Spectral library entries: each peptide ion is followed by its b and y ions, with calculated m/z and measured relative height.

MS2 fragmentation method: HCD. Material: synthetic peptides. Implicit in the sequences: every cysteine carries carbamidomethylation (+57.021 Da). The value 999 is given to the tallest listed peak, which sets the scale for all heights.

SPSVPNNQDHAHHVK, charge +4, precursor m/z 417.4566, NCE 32
<peaks>
147.113 [735] [y1]
185.092 [999] [b2]
192.124 [147] [y3++]
246.181 [424] [y2]
272.124 [419] [b3]
364.701 [570] [y6++]
371.193 [340] [b4]
383.240 [384] [y3]
422.215 [200] [y7++]
432.878 [165] [y11+++]
468.245 [157] [b5]
520.299 [254] [y4]
543.265 [356] [y9++]
582.288 [207] [b6]
591.336 [325] [y5]
600.287 [288] [y10++]
648.813 [404] [y11++]
728.395 [213] [y6]
843.422 [180] [y7]
</peaks>

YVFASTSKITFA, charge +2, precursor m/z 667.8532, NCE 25
<peaks>
237.123 [470] [y2]
263.139 [999] [b2]
338.171 [93] [y3]
410.207 [362] [b3]
427.735 [13] [y8++]
442.729 [15] [b8++]
451.255 [14] [y4]
481.245 [154] [b4]
499.271 [22] [b9++]
536.787 [146] [y10++]
549.795 [60] [b10++]
568.277 [68] [b5]
579.350 [61] [y5]
586.322 [15] [y11++]
623.329 [55] [b11++]
666.382 [145] [y6]
669.324 [14] [b6]
756.356 [15] [b7]
767.430 [181] [y7]
854.462 [468] [y8]
884.451 [49] [b8]
925.499 [344] [y9]
997.535 [159] [b9]
1072.567 [764] [y10]
1098.583 [301] [b10]
1171.636 [25] [y11]
</peaks>

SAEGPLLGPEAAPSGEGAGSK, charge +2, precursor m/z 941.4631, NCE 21
<peaks>
147.113 [44] [y1]
159.076 [11] [b2]
234.145 [40] [y2]
288.119 [26] [b3]
291.166 [181] [y3]
345.140 [25] [b4]
362.203 [32] [y4]
419.225 [198] [y5]
548.267 [35] [y6]
555.277 [40] [b6]
605.289 [93] [y7]
668.361 [93] [b7]
692.321 [39] [y8]
725.383 [21] [b8]
789.374 [999] [y9]
860.411 [280] [y10]
862.429 [236] [y19++]
1022.515 [97] [b11]
1093.552 [354] [b12]
1214.565 [32] [y14]
1277.637 [22] [b14]
1334.659 [14] [b15]
1463.701 [28] [b16]
1591.760 [43] [b18]
</peaks>

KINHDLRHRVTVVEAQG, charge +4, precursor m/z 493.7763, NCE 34
<peaks>
204.098 [48] [y2]
242.186 [46] [b2]
356.229 [13] [b3]
390.892 [13] [b9+++]
457.597 [45] [b11+++]
490.620 [178] [b12+++]
523.643 [384] [b13+++]
566.657 [999] [b14+++]
590.336 [569] [b15+++]
608.315 [583] [b5]
685.892 [25] [b11++]
735.426 [197] [b12++]
784.960 [202] [b13++]
849.482 [602] [b14++]
885.000 [62] [b15++]
</peaks>

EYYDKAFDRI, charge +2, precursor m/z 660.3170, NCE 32
<peaks>
288.203 [410] [y2]
293.113 [589] [b2]
403.230 [254] [y3]
514.264 [368] [y8++]
550.298 [437] [y4]
594.770 [402] [b9++]
595.796 [155] [y9++]
621.336 [999] [y5]
749.430 [838] [y6]
864.457 [865] [y7]
1027.521 [899] [y8]
</peaks>

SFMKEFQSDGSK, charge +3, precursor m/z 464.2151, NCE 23
<peaks>
147.113 [46] [y1]
235.108 [169] [b2]
247.116 [12] [y5++]
291.166 [49] [y3]
406.193 [28] [y4]
449.710 [26] [b7++]
493.225 [179] [y5]
493.226 [179] [b8++]
513.249 [108] [y9++]
578.769 [999] [y10++]
621.284 [32] [y6]
623.286 [10] [b5]
652.303 [95] [y11++]
768.352 [29] [y7]
770.354 [10] [b6]
897.395 [88] [y8]
898.413 [31] [b7]
</peaks>